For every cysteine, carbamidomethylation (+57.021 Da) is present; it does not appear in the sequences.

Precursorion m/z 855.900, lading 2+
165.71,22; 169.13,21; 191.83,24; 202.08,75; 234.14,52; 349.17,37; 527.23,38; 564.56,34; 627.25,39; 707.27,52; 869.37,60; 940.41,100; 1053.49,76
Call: NSNTQIIAGGQYDN(+0.98)SK
Match confidence: 0.90
Backbone bonds with an ion: 7 of 15
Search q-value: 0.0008
Observed mass: 1709.785 Da
Residues the ladder does not order: N1-S2, N3-I6, G9-Q11, Y12-D13, S15-K16
Peak identities:
202.08	b2
234.14	y2
349.17	y3
527.23	b5-H2O
627.25	y5
869.37	y8
940.41	y9
1053.49	y10

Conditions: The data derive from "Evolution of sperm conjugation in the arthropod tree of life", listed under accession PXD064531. The sample: organism: Cuerna striata; material: spermatostyles (pooled from several males); extract: SDS-PAGE gel slice, in-gel tryptic digest; fraction: gel slice 3. The protein sample was treated with trypsin for digestion. Measurements were performed with Orbitrap Fusion Lumos as the instrument.